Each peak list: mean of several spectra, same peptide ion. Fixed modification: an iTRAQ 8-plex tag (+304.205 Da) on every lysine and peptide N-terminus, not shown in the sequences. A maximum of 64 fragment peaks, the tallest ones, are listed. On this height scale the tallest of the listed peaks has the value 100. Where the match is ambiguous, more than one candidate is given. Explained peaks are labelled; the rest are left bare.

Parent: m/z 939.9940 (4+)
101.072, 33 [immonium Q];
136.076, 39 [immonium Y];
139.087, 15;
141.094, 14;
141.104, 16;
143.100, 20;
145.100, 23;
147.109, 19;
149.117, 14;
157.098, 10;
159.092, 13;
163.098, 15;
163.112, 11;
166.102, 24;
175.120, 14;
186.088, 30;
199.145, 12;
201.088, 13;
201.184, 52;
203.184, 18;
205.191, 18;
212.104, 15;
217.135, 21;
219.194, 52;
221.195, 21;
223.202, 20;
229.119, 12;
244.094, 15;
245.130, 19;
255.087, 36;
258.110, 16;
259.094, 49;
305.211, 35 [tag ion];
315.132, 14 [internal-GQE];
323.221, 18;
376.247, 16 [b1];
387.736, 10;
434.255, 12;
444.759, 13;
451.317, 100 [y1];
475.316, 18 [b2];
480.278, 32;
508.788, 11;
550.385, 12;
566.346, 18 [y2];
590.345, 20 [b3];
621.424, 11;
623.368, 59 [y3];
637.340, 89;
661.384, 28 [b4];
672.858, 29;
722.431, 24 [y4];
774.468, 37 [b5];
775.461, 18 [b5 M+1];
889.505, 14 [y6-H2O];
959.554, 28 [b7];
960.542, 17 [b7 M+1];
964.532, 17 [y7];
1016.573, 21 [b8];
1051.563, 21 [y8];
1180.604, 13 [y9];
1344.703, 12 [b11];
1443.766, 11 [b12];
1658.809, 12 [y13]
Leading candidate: AVDAINAGQEAVVVLDQTPFYAESGGQVGDK
Chance of being right: 99%
Mods: only the fixed ones
Elemental formula: C151[13C]14H262N42[15N]2O55
Monoisotopic mass: 3755.9468 Da
Matched intensity: 42%
Backbone bonds with an ion: 17 of 30
Protein match: Alanine--tRNA ligase (alaS, P00957)
Position in protein: 479-509
Organism: Escherichia coli
Order taken from the database: N6-A7, Q9-A11, V13-T18, P19-A22, G25-Q27

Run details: The analysed material came from Escherichia coli. Fragmentation was carried out by HCD.